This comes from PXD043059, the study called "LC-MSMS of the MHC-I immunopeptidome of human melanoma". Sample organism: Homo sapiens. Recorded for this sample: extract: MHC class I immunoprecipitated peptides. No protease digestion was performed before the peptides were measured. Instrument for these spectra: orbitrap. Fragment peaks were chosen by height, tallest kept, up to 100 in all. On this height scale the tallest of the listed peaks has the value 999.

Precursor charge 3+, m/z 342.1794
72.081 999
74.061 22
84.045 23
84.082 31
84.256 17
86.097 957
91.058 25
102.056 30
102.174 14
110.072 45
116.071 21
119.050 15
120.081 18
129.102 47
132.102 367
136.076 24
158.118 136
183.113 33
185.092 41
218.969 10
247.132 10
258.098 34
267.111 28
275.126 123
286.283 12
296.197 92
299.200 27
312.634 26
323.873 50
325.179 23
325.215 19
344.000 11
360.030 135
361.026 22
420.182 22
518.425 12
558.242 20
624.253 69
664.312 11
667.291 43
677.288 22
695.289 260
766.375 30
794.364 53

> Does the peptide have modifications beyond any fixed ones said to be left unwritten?
Modifications to report: none.

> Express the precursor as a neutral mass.
1023.516 Da [(m/z − 1.00728) × 3].

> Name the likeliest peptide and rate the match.
HHYEGAVVI (confidence 99%)

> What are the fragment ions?
V immonium = 72.081, E-H2O immonium = 84.045, L/I immonium = 86.097, E immonium = 102.056, H immonium = 110.072, y1 = 132.102, Y immonium = 136.076, a2 = 247.132, b2 = 275.126, b5++ = 312.634, b3-H2O = 420.182, b5 = 624.253, a6 = 667.291, b6-H2O = 677.288, b6 = 695.289, b7 = 794.364

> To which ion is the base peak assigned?
m/z 72.081 is due to V immonium, that is, the immonium ion of valine.

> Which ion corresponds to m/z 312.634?
m/z 312.634 is assigned as b5++, that is, the first 5 residues (HHYEG), charge 2+.

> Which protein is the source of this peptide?
GMP synthase [glutamine-hydrolyzing] (GMPS, P49915), residues 22 to 30.

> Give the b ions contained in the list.
b2, b5, b6 and b7.